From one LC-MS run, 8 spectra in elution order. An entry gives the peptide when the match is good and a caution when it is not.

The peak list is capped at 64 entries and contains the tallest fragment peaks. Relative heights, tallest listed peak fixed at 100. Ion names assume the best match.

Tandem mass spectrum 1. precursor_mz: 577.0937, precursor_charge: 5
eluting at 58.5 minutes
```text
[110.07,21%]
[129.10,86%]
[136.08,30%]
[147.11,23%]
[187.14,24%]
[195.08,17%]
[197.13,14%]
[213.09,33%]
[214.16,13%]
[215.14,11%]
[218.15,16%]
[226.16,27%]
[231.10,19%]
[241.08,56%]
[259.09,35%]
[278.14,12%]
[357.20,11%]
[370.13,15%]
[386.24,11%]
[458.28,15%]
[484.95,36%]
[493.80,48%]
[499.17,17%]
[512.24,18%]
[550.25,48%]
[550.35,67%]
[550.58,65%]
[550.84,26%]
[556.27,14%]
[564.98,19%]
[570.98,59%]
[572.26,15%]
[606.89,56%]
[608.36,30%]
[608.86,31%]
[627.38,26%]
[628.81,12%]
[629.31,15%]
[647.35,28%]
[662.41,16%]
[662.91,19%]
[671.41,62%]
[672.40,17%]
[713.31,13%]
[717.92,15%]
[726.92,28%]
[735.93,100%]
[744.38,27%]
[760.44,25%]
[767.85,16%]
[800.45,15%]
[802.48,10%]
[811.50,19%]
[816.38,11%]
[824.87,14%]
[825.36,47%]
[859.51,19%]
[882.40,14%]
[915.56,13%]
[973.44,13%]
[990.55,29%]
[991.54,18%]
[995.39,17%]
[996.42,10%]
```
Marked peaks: 147.11 y1 +K; 218.15 y2 +A; 647.35 y6; 760.44 y7 +L; 859.51 y8 +V; 990.55 y9 +M; 608.36 y11²⁺ +PK; 882.40 b15²⁺; 129.10 y1-H2O; 278.14 b5-H2O²⁺; 572.26 b10-NH3²⁺; 628.81 b11-NH3²⁺; 767.85 b13-NH3²⁺; 824.87 b14-H2O²⁺; 825.36 b14-NH3²⁺; 214.16 a2; 357.20 int(PKM); 110.07 Imm-H; 136.08 Imm-Y; 608.86 y11²⁺ M+1; 629.31 b11-NH3²⁺ M+1
Interpretation: QLGHHVGC(cam)RDIYDDPKMVLAMQVAK
Posterior probability: 0.90
Modified residues: carbamidomethylation on C8
Monoisotopic mass: 2880.4197 Da
Matched intensity: 30%
Protein: Nebulin isoform X1 (NEB, A0ABM5F1Q5)
Observed mass: 2880.432 Da

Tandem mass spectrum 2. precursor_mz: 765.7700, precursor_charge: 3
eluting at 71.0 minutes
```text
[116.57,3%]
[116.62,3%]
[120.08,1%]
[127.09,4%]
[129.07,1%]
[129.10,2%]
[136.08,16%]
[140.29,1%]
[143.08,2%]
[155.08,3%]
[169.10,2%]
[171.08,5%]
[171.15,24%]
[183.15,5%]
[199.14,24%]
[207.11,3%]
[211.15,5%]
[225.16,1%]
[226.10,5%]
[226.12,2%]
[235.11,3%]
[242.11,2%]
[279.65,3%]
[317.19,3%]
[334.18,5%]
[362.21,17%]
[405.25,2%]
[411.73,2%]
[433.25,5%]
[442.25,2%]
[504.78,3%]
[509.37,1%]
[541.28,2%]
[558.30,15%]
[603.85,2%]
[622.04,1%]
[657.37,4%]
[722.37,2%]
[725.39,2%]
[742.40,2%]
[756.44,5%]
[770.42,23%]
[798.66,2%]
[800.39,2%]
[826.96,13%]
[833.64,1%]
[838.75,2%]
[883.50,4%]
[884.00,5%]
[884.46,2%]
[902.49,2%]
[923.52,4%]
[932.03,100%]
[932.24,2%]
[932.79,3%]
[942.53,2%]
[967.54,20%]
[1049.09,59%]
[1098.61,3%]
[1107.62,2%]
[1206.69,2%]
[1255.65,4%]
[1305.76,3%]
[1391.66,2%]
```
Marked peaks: 558.30 y5; 279.65 y5²⁺; 657.37 y6 +V; 756.44 y7 +V; 942.53 y9 +SV; 1255.65 y12 +PSE; 826.96 y16²⁺; 883.50 y17²⁺ +L; 932.03 y18²⁺ +P; 967.54 y19²⁺ +A; 1049.09 y20²⁺ +Y; 1098.61 y21²⁺ +V; 199.14 b2 +VV; 362.21 b3 +Y; 433.25 b4 +A; 770.42 b15²⁺; 541.28 y5-NH3; 923.52 y18-NH3²⁺; 1206.69 b12-H2O; 603.85 b12-H2O²⁺; 171.15 a2; 405.25 a4; 129.07 int(GA); 169.10 int(AP); 183.15 int(PL-CO); 207.11 int(YA-CO); 211.15 int(PL); 235.11 int(YA); 334.18 int(VYA); 136.08 Imm-Y; 884.00 y17²⁺ M+1
Interpretation: VVYAPLIGARPSESVVVPANTR
Posterior probability: 0.99
Modified residues: none
Monoisotopic mass: 2294.2747 Da
Matched intensity: 84%
Protein: Collagen alpha-1(XII) chain isoform X1 (COL12A1, A0ABM5GDJ7)
Observed mass: 2294.288 Da

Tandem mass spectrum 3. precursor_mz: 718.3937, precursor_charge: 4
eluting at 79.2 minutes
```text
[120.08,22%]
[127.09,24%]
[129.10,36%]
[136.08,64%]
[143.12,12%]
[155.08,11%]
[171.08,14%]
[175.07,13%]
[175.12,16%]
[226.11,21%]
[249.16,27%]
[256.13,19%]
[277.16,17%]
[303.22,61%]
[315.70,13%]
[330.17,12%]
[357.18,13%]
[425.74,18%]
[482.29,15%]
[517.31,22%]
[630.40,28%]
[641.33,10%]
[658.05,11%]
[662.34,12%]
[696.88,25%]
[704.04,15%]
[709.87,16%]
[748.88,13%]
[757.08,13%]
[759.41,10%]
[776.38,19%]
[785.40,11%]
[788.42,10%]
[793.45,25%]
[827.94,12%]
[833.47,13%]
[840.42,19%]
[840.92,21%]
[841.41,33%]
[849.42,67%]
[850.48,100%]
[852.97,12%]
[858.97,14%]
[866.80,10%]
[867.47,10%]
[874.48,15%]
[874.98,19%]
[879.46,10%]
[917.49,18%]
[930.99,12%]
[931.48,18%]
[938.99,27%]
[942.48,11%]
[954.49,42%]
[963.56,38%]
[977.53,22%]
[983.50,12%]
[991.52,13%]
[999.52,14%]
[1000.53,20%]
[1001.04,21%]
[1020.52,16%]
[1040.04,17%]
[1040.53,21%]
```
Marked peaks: 175.12 y1 +R; 303.22 y2 +K; 517.31 y4 +VD; 630.40 y5 +I; 315.70 y5²⁺; 793.45 y6 +Y; 850.48 y7 +G; 425.74 y7²⁺; 963.56 y8 +I; 482.29 y8²⁺; 977.53 y18²⁺; 175.07 b2 +SS; 917.49 b8; 748.88 b13²⁺; 849.42 b16²⁺ +GGS; 954.49 b18²⁺ +PI; 833.47 y7-NH3; 256.13 b3-H2O; 357.18 b4-H2O; 840.42 b16-H2O²⁺; 249.16 int(YI-CO); 277.16 int(YI); 330.17 int(TLD); 136.08 Imm-Y; 840.92 b16-H2O²⁺ M+1
Interpretation: SSVTLDWKPPRNDGGSPIIGYIVDKR
Posterior probability: 0.90
Modified residues: none
Monoisotopic mass: 2869.5086 Da
Matched intensity: 53%
Protein: Titin (TTN, A0ABM5EUM0)
Observed mass: 2869.546 Da

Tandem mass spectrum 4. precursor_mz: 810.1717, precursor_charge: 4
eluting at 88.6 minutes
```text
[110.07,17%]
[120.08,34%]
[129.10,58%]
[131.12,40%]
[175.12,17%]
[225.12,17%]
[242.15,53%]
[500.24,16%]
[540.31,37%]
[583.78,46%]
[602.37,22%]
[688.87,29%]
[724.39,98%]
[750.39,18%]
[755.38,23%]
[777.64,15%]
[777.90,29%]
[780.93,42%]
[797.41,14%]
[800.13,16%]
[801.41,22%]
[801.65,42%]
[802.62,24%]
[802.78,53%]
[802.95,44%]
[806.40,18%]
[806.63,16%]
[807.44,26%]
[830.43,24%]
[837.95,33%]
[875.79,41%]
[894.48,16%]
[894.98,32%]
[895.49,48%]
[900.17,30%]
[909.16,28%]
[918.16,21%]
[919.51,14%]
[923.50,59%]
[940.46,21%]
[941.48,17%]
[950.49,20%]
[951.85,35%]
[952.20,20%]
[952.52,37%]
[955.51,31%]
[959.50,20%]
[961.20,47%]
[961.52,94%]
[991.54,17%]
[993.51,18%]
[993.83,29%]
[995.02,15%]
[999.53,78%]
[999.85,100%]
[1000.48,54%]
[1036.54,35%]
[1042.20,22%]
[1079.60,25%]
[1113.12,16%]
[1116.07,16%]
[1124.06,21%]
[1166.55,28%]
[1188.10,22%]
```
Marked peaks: 175.12 y1 +R; 602.37 y6; 688.87 y13²⁺; 724.39 y14²⁺ +A; 780.93 y15²⁺ +L; 837.95 y16²⁺ +N; 894.98 y17²⁺ +N; 959.50 y18²⁺ +E; 995.02 y19²⁺ +A; 1124.06 y21²⁺ +EE; 1188.10 y22²⁺ +K; 875.79 y24³⁺ +HL; 1042.20 y28³⁺; 242.15 b2 +LQ; 500.24 b4 +EE; 750.39 b6 +IH; 950.49 y18-H2O²⁺; 225.12 b2-NH3; 110.07 Imm-H; 120.08 Imm-F; 895.49 y17²⁺ M+1
Interpretation: LQEEIHLKEEAENNLAAFRADVDAATLAR
Posterior probability: 0.99
Modified residues: none
Monoisotopic mass: 3236.6426 Da
Matched intensity: 31%
Observed mass: 3236.658 Da

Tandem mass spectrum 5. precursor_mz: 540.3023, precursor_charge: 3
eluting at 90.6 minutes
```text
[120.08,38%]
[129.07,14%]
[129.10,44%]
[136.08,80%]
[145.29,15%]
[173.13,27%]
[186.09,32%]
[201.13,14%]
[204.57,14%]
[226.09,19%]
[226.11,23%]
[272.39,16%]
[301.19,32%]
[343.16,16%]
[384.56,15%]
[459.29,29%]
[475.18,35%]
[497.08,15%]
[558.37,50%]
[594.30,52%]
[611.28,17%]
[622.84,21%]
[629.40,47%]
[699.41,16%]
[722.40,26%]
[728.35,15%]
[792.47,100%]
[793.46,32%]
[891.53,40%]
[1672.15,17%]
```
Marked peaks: 459.29 y5; 558.37 y6 +V; 629.40 y7 +A; 792.47 y8 +Y; 891.53 y9 +V; 186.09 b2 +GQ; 728.35 b7; 129.10 y1-H2O; 201.13 y2-NH3; 611.28 b6-H2O; 129.07 int(GA); 343.16 int(VDQ); 136.08 Imm-Y
Interpretation: GQTVDQVVYAVGALAK
Posterior probability: 0.90
Modified residues: none
Monoisotopic mass: 1617.8726 Da
Matched intensity: 55%
Protein: LOW QUALITY PROTEIN: myosin-7B (MYH7B, A0ABM5G4M9)
Observed mass: 1617.885 Da

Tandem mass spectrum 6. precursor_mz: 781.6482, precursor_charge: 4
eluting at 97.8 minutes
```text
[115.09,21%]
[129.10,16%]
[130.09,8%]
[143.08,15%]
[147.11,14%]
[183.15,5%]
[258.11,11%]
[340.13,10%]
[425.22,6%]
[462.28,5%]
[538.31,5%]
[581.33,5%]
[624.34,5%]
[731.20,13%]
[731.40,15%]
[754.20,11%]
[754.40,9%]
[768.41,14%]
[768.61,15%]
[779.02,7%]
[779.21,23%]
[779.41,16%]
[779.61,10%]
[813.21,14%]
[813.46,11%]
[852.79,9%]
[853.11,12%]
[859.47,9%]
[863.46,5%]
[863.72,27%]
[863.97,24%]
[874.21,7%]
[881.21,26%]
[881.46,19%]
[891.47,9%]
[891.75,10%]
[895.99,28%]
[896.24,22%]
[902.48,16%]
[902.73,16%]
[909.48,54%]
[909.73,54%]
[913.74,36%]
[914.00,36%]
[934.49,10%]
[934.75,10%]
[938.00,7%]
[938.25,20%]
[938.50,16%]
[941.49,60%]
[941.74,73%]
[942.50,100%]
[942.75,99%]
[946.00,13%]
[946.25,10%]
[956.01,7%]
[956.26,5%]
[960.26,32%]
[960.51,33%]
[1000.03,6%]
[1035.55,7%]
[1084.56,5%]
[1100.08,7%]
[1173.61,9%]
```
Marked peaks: 1000.03 y16²⁺; 1035.55 y17²⁺ +A; 1100.08 y18²⁺ +E; 1173.61 y19²⁺ +F; 852.79 y21³⁺ +PL; 340.13 b3 +(pyro)-QNN; 909.48 y15-H2O²⁺
Interpretation: (pyro)-QNNIDPLFEAYINNLRKHLDNVTNER
Posterior probability: 0.60
Other contenders: something else (0.40)
Observed mass: 3122.564 Da

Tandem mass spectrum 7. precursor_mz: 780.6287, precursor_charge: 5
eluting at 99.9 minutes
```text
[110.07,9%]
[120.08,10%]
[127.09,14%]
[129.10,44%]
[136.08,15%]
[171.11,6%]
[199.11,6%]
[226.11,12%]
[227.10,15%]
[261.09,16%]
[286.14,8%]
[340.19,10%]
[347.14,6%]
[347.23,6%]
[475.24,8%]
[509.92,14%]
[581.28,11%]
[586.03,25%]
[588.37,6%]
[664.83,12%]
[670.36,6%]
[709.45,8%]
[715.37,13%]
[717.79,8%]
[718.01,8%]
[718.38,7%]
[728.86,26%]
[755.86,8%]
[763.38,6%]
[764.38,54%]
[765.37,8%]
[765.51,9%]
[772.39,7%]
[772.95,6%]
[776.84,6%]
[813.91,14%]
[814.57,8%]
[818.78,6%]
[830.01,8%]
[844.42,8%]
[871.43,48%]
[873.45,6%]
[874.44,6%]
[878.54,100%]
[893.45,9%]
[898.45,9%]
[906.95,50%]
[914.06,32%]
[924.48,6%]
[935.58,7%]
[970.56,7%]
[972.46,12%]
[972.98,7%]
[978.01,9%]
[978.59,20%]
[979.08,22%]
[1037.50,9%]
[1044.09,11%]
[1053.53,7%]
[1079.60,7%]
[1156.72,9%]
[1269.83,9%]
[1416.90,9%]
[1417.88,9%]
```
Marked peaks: 347.23 y3 +TVK; 588.37 y6 +AGI; 1156.72 y11; 1269.83 y12 +L; 1416.90 y13 +F; 830.01 y15²⁺ +EI; 878.54 y16²⁺ +P; 586.03 y16³⁺; 914.06 y17²⁺ +A; 978.59 y18²⁺ +E; 1044.09 y19²⁺ +M; 1079.60 y20²⁺ +A; 347.14 b4; 475.24 b5 +K; 664.83 b13²⁺; 728.86 b14²⁺ +Q; 764.38 b15²⁺ +A; 509.92 b15³⁺; 813.91 b16²⁺ +V; 871.43 b17²⁺ +D; 581.28 b17³⁺; 906.95 b18²⁺ +A; 972.46 b19²⁺ +M; 129.10 y1-H2O; 755.86 b15-NH3²⁺; 171.11 int(AV); 199.11 int(PT); 227.10 int(PE); 261.09 int(ME); 286.14 int(AVD); 340.19 int(PEI); 715.37 int(PEIFLD); 120.08 Imm-F
Interpretation: MGASKPSKPTDDIQAVDAMEAPEIFLDVKLLAGITVK
Posterior probability: 0.90
Modified residues: none
Monoisotopic mass: 3898.0472 Da
Matched intensity: 71%
Protein: Titin (TTN, A0ABM5EUM0)
Observed mass: 3898.107 Da

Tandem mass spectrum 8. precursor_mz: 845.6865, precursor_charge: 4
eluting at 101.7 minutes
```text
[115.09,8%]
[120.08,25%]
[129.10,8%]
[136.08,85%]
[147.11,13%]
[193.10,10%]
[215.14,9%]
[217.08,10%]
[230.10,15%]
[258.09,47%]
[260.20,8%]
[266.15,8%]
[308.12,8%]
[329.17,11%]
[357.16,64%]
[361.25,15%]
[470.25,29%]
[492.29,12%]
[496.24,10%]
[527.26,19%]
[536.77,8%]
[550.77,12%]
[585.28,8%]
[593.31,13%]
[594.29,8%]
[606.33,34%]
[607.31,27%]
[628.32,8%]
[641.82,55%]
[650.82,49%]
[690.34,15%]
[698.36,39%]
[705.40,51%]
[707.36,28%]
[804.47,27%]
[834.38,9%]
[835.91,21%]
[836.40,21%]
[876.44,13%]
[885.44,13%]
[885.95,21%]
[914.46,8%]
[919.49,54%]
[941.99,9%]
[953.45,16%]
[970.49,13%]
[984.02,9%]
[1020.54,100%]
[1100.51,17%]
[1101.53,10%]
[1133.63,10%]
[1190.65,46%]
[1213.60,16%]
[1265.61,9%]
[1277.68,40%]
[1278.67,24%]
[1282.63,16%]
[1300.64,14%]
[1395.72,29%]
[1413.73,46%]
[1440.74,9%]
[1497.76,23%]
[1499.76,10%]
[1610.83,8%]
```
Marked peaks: 147.11 y1 +K; 260.20 y2 +L; 361.25 y3 +T; 492.29 y4 +M; 606.33 y5 +N; 705.40 y6 +V; 804.47 y7 +V; 919.49 y8 +D; 1020.54 y9 +T; 1133.63 y10 +I; 1190.65 y11 +G; 1277.68 y12 +S; 1440.74 y13 +Y; 1497.76 y14 +G; 1610.83 y15 +L; 984.02 y18²⁺ +PC(cam)V; 496.24 b5; 953.45 b9; 1100.51 b10 +F; 550.77 b10²⁺; 1213.60 b11 +L; 607.31 b11²⁺; 1300.64 b12 +S; 650.82 b12²⁺; 1413.73 b13 +I; 707.36 b13²⁺; 835.91 b15²⁺ +PC(cam); 885.44 b16²⁺ +V; 941.99 b17²⁺ +L; 628.32 b17³⁺; 970.49 b18²⁺ +G; 129.10 y1-H2O; 1282.63 b12-H2O; 641.82 b12-H2O²⁺; 1395.72 b13-H2O; 698.36 b13-H2O²⁺; 876.44 b16-H2O²⁺; 215.14 int(IT); 217.08 int(TD); 230.10 int(PC(cam)-CO); 258.09 int(PC(cam)); 308.12 int(GYS); 357.16 int(PC(cam)V); 470.25 int(IPC(cam)V); 527.26 int(PC(cam)VLG); 120.08 Imm-F; 136.08 Imm-Y; 885.95 b16²⁺ M+1
Interpretation: GMHGIKDDVFLSIPC(cam)VLGYSGITDVVNMTLK
Posterior probability: 0.99
Modified residues: carbamidomethylation on C15
Monoisotopic mass: 3378.7026 Da
Matched intensity: 87%
Protein: L-lactate dehydrogenase (LOC110088549, A0A6J0V0Z8)
Observed mass: 3378.717 Da

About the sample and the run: The study's record names Anolis carolinensis and Pogona vitticeps. The study tests whether genes linked to claws (hair keratin homologs and epidermal differentiation complex genes EDYM1 and EDCCs) are expressed as proteins in lizard claws. Claws or claw-bearing toes and skin of the green anole and bearded dragon were compared by shotgun proteomics. Sample conditions: material: back skin. Proteolysis: trypsin. Tandem mass spectra were obtained on Orbitrap Exploris 480 by means of HCD fragmentation.